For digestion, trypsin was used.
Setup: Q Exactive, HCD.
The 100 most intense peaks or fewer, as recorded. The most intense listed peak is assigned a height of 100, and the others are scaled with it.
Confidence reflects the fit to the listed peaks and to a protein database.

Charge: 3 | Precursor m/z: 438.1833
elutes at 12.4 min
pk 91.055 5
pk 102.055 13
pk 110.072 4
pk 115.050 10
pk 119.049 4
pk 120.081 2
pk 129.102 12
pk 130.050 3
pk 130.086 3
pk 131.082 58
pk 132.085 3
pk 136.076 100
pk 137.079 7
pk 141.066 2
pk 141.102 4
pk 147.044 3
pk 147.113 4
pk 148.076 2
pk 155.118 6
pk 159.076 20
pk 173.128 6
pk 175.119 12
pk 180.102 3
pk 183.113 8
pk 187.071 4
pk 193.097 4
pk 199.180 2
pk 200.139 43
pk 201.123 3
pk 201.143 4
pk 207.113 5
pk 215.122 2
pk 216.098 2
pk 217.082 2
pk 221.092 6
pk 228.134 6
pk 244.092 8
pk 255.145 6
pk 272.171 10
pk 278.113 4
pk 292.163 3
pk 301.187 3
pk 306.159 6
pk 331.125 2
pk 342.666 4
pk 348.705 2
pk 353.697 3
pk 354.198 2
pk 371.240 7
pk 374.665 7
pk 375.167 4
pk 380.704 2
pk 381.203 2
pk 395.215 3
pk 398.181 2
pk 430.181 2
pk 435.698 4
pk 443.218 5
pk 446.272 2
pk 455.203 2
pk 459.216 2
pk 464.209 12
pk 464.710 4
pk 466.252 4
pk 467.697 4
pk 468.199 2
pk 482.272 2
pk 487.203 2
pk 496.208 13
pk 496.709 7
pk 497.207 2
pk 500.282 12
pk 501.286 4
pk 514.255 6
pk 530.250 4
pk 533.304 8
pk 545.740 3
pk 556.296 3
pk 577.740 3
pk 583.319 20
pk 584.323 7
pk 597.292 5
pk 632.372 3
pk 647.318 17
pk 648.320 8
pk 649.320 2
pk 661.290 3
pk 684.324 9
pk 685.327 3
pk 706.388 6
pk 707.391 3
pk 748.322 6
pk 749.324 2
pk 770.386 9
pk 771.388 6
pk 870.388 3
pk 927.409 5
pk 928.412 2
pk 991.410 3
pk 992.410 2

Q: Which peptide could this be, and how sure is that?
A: SAYGGESM[+15.9949]AHMR
Estimated confidence: 90%
Other candidates: none

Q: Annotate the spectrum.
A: y1 (175.119); y2 (306.159); y3 (443.218); y4 (514.255); y5 (661.290); y6 (748.322); y6++ (374.665); y8++ (467.697); y9 (991.410); y9++ (496.208); y10++ (577.740); b2 (159.076); y5-CH4SO (597.292); y6-CH4SO (684.324); y6-CH4SO++ (342.666); y7-H2O++ (430.181); y8-CH4SO (870.388); y8-CH4SO++ (435.698); y9-CH4SO (927.409); y9-CH4SO++ (464.209); y9-H2O++ (487.203); y10-CH4SO++ (545.740); b2-H2O (141.066); a2 (131.082); GG internal (115.050); GE internal (187.071); YG-CO internal (193.097); ES internal (217.082); YG internal (221.092); GGE internal (244.092); YGG internal (278.113); GGES internal (331.125); Imm-E (102.055); Imm-H (110.072); Imm-Y (136.076); a2 isotope (132.085); Imm-Y isotope (137.079); y6++ isotope (375.167); y9-CH4SO++ isotope (464.710); y8++ isotope (468.199); y9++ isotope (496.709); y9++ 2nd isotope (497.207); y6-CH4SO isotope (685.327); y6 isotope (749.324); y9-CH4SO isotope (928.412); y9 isotope (992.410)